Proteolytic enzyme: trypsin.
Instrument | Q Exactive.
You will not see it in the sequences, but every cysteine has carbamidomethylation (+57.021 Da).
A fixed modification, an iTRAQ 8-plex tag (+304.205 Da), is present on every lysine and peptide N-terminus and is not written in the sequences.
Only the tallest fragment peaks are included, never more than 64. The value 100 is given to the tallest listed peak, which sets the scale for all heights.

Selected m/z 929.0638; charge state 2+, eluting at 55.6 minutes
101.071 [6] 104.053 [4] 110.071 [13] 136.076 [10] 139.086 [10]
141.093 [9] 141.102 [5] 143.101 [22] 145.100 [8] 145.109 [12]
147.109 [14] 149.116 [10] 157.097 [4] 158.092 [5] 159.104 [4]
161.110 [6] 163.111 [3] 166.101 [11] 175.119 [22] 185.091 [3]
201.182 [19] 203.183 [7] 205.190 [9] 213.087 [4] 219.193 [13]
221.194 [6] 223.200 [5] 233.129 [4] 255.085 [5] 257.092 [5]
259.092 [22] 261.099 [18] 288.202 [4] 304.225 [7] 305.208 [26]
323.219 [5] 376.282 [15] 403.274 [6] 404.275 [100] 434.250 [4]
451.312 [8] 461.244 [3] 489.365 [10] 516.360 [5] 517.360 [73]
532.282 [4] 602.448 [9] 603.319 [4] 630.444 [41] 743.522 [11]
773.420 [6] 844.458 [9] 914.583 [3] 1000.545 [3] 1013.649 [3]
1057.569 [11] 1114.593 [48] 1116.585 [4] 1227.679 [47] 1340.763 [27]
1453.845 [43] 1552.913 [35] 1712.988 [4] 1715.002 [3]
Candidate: VLIIGGGDGGVLREVV
Estimated probability: 55%
Assignments: 1000.545 = y10 | 1057.569 = y11 | 1114.593 = y12 | 1227.679 = y13 | 1340.763 = y14 | 1453.845 = y15 | 404.275 = b1 | 517.360 = b2 | 630.444 = b3 | 743.522 = b4 | 914.583 = b7 | 376.282 = a1 | 489.365 = a2 | 602.448 = a3 | 157.097 = int. GV